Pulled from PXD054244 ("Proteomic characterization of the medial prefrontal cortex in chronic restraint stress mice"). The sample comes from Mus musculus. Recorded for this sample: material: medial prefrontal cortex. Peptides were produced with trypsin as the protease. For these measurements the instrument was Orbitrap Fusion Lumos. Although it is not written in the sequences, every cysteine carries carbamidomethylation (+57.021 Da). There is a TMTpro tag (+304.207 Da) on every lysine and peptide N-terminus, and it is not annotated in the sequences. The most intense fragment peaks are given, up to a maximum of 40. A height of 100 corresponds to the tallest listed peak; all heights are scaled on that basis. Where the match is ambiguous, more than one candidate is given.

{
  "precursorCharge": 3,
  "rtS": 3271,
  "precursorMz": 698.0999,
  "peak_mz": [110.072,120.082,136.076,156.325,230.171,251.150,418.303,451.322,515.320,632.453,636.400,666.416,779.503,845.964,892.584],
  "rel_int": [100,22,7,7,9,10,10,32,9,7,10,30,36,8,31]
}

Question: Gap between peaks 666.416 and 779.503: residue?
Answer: The interval measures 113.087 and matches leucine or isoleucine (L/I), residue mass 113.084.

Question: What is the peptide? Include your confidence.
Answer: LFTILHLEEIQK [0.99]

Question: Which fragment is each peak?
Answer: 451.322 = y1 | 418.303 = b1 | 666.416 = b3 | 779.503 = b4 | 892.584 = b5 | 515.320 = b6++ | 636.400 = b8++ | 251.150 = LH internal | 110.072 = immonium H | 120.082 = immonium F

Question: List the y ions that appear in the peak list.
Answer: y1.